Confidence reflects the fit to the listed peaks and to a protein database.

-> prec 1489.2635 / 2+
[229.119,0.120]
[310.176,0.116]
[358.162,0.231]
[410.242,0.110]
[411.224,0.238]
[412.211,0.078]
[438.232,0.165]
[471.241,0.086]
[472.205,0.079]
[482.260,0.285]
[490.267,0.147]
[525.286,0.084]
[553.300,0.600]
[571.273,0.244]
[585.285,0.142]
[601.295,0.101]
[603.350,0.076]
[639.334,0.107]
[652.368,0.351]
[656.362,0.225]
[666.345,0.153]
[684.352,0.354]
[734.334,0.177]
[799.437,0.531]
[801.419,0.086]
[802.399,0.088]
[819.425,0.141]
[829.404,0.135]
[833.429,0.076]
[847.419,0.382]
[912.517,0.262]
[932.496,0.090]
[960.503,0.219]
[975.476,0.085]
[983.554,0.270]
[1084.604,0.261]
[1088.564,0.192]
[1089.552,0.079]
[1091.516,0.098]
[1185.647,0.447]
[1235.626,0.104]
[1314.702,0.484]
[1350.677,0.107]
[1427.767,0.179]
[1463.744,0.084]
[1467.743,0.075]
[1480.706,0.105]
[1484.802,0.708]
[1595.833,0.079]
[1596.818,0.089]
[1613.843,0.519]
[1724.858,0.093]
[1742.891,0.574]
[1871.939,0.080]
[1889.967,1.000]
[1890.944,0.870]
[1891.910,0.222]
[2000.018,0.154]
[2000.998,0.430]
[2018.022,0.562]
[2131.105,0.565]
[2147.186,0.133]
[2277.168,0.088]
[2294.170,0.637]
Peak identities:
  229.119 b_2
  310.176 y_2
  358.162 b_3
  411.224 y_3
  471.241 b_4
  482.260 y_4
  553.300 y_5
  585.285 b_6
  652.368 y_6
  656.362 a_7
  666.345 b_7-H2O
  684.352 b_7
  799.437 y_7
  819.425 a_8
  829.404 b_8-H2O
  847.419 b_8
  912.517 y_8
  960.503 b_9
  983.554 y_9
  1084.604 y_10
  1088.564 b_10
  1185.647 y_11
  1235.626 b_11
  1314.702 y_12
  1427.767 y_13
  1484.802 y_14
  1595.833 y_15-H2O
  1596.818 y_15-NH3
  1613.843 y_15
  1724.858 y_16-H2O
  1742.891 y_16
  1871.939 y_17-H2O
  1889.967 y_17
  2000.018 y_18-H2O
  2000.998 y_18-NH3
  2018.022 y_18
  2131.105 y_19
  2277.168 y_20-NH3
  2294.170 y_20
Peptide candidates:
1. LDELGGVYLQFEEGLETTALFVAATYK [almost certain, 99%]
Precursor mass error: +3.9 ppm | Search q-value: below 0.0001 | From protein: Dolichyl-diphosphooligosaccharide--protein glycosyltransferase subunit 2 (RPN2, P04844) | Position in protein: 191-217 | Observed mass: 2976.512 Da

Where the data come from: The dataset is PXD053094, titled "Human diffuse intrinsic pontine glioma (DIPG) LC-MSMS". Sample organism: Homo sapiens. Sample details: material: anti-Flag immunoprecipitate from whole-cell lysate; extract: Flag affinity pull-down, SDS-PAGE gel bands. Protein cleavage by trypsin. The spectra come from Q Exactive HF, and fragmentation was by HCD.